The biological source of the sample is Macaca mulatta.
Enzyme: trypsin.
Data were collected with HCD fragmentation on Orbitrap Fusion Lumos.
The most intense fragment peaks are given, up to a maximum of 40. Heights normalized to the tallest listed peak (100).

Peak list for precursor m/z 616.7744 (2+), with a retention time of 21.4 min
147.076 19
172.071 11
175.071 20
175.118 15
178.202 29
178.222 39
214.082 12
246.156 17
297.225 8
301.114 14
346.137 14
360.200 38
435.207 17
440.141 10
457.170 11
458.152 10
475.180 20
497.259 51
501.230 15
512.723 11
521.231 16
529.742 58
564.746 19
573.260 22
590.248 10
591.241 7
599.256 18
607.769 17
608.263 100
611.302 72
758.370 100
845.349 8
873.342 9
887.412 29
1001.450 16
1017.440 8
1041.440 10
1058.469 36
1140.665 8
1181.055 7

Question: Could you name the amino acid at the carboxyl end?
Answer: The residue is arginine (R).

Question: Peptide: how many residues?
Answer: 11 residues.

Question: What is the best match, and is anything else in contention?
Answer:
  SSGNEFNHNAR, 0.99

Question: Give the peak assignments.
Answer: y1 = 175.118, y2 = 246.156, y3 = 360.200, y4 = 497.259, y5 = 611.302, y6 = 758.370, y7 = 887.412, y8 = 1001.450, y8²⁺ = 501.230, y9 = 1058.469, y9²⁺ = 529.742, y10²⁺ = 573.260, b2 = 175.071, b4 = 346.137, b5 = 475.180, b8 = 873.342, y7-H2O²⁺ = 435.207, y9-NH3 = 1041.440, y9-NH3²⁺ = 521.231, y10-NH3²⁺ = 564.746, b3-H2O = 214.082, b5-H2O = 457.170, b5-NH3 = 458.152, a2 = 147.076, a8 = 845.349, parent-H2O²⁺ = 607.769, parent-NH3²⁺ = 608.263, int. GN = 172.071, int. GNE = 301.114

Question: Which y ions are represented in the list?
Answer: y1, y2, y3, y4, y5, y6, y7, y8, y9 and y10.

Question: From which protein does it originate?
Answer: Complement factor H related 5 (CFHR2, F7AIJ9), residues 344 to 354.

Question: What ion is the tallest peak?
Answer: Ion parent-NH3²⁺ is the peak at m/z 608.263: the whole peptide after loss of ammonia.